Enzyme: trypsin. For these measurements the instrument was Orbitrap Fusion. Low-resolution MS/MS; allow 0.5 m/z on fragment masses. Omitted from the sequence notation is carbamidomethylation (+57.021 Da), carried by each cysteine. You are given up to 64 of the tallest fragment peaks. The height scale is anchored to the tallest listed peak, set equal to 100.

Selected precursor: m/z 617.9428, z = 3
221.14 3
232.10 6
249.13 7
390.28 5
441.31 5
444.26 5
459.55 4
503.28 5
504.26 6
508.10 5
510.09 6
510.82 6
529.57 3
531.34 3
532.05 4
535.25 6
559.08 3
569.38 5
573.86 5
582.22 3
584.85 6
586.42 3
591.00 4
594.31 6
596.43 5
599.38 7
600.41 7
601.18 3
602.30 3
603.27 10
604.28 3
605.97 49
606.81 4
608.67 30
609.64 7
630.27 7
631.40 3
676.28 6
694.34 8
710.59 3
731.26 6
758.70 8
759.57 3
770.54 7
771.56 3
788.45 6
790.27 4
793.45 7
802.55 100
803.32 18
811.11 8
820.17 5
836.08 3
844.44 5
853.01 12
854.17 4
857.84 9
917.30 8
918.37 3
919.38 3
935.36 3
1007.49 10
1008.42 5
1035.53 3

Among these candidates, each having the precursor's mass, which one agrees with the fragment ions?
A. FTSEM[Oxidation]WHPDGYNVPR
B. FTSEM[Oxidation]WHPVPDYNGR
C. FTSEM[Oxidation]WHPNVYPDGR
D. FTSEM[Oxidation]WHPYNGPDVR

Final answer: C, FTSEM[Oxidation]WHPNVYPDGR. Matched b and y ions: 11 for A, 11 for B, 14 for C and 10 for D.

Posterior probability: 98%
Peak labels: 802.55 (y13++), 853.01 (y14++), 917.30 (y8+ or b7-H2O+), 811.11 (b13++), 758.70 (y12++), 694.34 (y11++), 249.13 (b2+), 232.10 (y2+), 444.26 (y4+), 221.14 (a2+), 935.36 (b7+)